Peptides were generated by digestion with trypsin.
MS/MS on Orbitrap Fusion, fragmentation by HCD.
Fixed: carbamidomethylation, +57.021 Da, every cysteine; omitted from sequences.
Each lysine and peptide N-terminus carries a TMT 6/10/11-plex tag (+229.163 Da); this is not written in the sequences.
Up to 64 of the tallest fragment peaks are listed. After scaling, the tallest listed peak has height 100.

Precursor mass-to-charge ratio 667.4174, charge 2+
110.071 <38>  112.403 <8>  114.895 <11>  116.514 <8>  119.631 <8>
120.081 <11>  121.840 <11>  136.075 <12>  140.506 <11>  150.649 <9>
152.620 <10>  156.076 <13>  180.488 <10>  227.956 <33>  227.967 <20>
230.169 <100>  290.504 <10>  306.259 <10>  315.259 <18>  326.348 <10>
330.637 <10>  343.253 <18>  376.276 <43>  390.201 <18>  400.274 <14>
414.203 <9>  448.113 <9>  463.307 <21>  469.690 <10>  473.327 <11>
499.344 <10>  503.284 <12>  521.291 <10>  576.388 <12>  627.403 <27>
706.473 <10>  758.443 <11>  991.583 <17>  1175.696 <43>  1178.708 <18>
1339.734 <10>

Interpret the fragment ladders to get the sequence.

The uncharged mass of the precursor at m/z 667.4174 (2+) is 1332.820 Da.

y series, C-terminal end first, starting from the mass of water plus a proton (19.018):
y1 376.276: +357.258 = K(+229.16)
y2 463.307: +87.031 = S
y3 576.388: +113.081 = L/I
y? 991.583: +415.195 = a gap of unknown composition
Going from the last y ion to the whole peptide (MH+): 342.24 = L/I with the terminal +229.16

Reading the b ions from the N-terminus, with a proton (1.007) as the start:
b1 343.253: +342.246 = L/I with the terminal +229.16
b2 400.274: +57.021 = G
b3 499.344: +99.070 = V
b4 627.403: +128.059 = Q
b5 758.443: +131.040 = M
Last b -> MH+ - H2O (whole peptide): 557.37 = a gap of unknown composition

Answer: the peptide is LGVQMLSK, with calculated mass 1332.820 Da. The mass differences alone cannot distinguish L from I.

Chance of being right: 99%
Fragment ions:
  376.28 y1+
  463.31 y2+
  576.39 y3+
  991.58 y7+
  343.25 b1+
  400.27 b2+
  499.34 b3+
  627.40 b4+
  758.44 b5+
  315.26 a1+
  230.17 whole tag